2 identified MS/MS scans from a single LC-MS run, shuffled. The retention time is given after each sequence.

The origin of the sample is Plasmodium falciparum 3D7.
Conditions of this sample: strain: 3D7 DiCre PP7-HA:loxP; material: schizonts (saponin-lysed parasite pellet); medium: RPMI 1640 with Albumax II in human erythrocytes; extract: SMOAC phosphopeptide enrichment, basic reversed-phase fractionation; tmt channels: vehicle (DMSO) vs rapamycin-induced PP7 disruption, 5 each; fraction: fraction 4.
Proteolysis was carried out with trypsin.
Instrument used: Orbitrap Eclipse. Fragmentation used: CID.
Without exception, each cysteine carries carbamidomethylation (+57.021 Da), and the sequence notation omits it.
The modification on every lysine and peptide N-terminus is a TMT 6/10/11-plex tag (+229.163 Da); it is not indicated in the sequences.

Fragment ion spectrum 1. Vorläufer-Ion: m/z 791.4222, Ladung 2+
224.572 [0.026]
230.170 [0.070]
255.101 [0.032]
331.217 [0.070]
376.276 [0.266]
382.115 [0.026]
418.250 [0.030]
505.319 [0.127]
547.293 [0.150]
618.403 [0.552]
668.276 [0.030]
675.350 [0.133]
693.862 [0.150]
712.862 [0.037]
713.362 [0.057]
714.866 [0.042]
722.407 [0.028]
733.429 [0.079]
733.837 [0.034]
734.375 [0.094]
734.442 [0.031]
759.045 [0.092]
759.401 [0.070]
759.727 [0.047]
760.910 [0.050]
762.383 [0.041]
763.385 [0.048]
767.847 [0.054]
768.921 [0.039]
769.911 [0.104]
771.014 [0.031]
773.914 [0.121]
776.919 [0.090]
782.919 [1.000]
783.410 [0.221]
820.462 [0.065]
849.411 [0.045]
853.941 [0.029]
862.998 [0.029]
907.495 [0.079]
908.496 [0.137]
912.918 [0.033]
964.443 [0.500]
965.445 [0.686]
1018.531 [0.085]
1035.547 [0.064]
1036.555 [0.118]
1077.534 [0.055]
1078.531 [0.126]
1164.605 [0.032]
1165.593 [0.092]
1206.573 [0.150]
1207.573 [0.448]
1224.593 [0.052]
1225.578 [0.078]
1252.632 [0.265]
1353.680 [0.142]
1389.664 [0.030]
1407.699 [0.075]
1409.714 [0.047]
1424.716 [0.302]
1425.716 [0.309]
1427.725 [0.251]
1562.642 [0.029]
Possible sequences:
  TSEQSSDIEK (prob. 0.99)
Identified fragments:
224.572 [0.026] unknown
230.170 [0.070] whole tag
255.101 [0.032] unknown
331.217 [0.070] b(1)
376.276 [0.266] y(1)
382.115 [0.026] unknown
418.250 [0.030] b(2)
505.319 [0.127] y(2)
547.293 [0.150] b(3)
618.403 [0.552] y(3)
668.276 [0.030] unknown
675.350 [0.133] b(4)
693.862 [0.150] unknown
712.862 [0.037] unknown
713.362 [0.057] unknown
714.866 [0.042] unknown
722.407 [0.028] unknown
733.429 [0.079] y(4)
733.837 [0.034] unknown
734.375 [0.094] unknown
734.442 [0.031] unknown
759.045 [0.092] unknown
759.401 [0.070] unknown
759.727 [0.047] unknown
760.910 [0.050] unknown
762.383 [0.041] b(5)
763.385 [0.048] unknown
767.847 [0.054] unknown
768.921 [0.039] unknown
769.911 [0.104] unknown
771.014 [0.031] unknown
773.914 [0.121] unknown
776.919 [0.090] unknown
782.919 [1.000] unknown
783.410 [0.221] unknown
820.462 [0.065] y(5)
849.411 [0.045] b(6)
853.941 [0.029] unknown
862.998 [0.029] unknown
907.495 [0.079] y(6)
908.496 [0.137] unknown
912.918 [0.033] unknown
964.443 [0.500] b(7)
965.445 [0.686] unknown
1018.531 [0.085] y(7)-NH3
1035.547 [0.064] y(7)
1036.555 [0.118] unknown
1077.534 [0.055] b(8)
1078.531 [0.126] unknown
1164.605 [0.032] y(8)
1165.593 [0.092] unknown
1206.573 [0.150] b(9)
1207.573 [0.448] unknown
1224.593 [0.052] unknown
1225.578 [0.078] unknown
1252.632 [0.265] unknown
1353.680 [0.142] unknown
1389.664 [0.030] unknown
1407.699 [0.075] unknown
1409.714 [0.047] unknown
1424.716 [0.302] unknown
1425.716 [0.309] unknown
1427.725 [0.251] unknown
1562.642 [0.029] unknown
RT (min): 32.8

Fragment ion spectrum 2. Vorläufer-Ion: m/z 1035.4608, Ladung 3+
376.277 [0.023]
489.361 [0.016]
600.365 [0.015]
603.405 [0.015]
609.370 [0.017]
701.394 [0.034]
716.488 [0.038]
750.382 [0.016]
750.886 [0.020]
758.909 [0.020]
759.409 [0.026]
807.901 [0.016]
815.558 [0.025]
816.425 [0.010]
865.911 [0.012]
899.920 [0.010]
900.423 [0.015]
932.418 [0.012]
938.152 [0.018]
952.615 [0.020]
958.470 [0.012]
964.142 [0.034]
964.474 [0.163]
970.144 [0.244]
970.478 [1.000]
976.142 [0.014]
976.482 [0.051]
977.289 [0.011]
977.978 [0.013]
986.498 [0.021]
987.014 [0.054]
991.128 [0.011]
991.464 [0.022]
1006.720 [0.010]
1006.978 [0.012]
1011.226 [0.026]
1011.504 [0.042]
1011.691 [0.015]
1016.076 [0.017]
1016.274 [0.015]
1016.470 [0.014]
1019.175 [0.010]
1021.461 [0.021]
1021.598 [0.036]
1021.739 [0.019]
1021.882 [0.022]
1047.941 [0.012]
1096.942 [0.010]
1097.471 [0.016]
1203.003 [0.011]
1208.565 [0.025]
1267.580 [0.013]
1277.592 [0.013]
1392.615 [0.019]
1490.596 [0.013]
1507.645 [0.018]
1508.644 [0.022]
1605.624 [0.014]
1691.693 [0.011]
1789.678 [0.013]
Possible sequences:
  DQNESEYLS(ph)DDS(ph)DQHHVLNLK (prob. 0.99)
Identified fragments:
376.277 [0.023] y(1)
489.361 [0.016] y(2)
600.365 [0.015] unknown
603.405 [0.015] y(3)
609.370 [0.017] y(8)++
701.394 [0.034] y(10)-H3PO4++
716.488 [0.038] y(4)
750.382 [0.016] y(10)++
750.886 [0.020] y(10)++ iso1
758.909 [0.020] y(11)-H3PO4++
759.409 [0.026] y(11)-H3PO4++ iso1
807.901 [0.016] y(11)++
815.558 [0.025] y(5)
816.425 [0.010] y(12)-H3PO4++
865.911 [0.012] unknown
899.920 [0.010] y(13)-H3PO4++
900.423 [0.015] y(13)-H3PO4++ iso1
932.418 [0.012] b(6)
938.152 [0.018] unknown
952.615 [0.020] y(6)
958.470 [0.012] unknown
964.142 [0.034] unknown
964.474 [0.163] unknown
970.144 [0.244] unknown
970.478 [1.000] unknown
976.142 [0.014] unknown
976.482 [0.051] unknown
977.289 [0.011] unknown
977.978 [0.013] unknown
986.498 [0.021] unknown
987.014 [0.054] unknown
991.128 [0.011] unknown
991.464 [0.022] unknown
1006.720 [0.010] unknown
1006.978 [0.012] unknown
1011.226 [0.026] unknown
1011.504 [0.042] unknown
1011.691 [0.015] unknown
1016.076 [0.017] unknown
1016.274 [0.015] unknown
1016.470 [0.014] unknown
1019.175 [0.010] unknown
1021.461 [0.021] unknown
1021.598 [0.036] unknown
1021.739 [0.019] unknown
1021.882 [0.022] unknown
1047.941 [0.012] unknown
1096.942 [0.010] unknown
1097.471 [0.016] unknown
1203.003 [0.011] unknown
1208.565 [0.025] b(8)
1267.580 [0.013] y(19)-H3PO4++
1277.592 [0.013] b(9)-H3PO4
1392.615 [0.019] b(10)-H3PO4
1490.596 [0.013] b(10)
1507.645 [0.018] b(11)-H3PO4
1508.644 [0.022] b(11)-H3PO4 iso1
1605.624 [0.014] b(11)
1691.693 [0.011] unknown
1789.678 [0.013] b(13)-H3PO4
RT (min): 81.7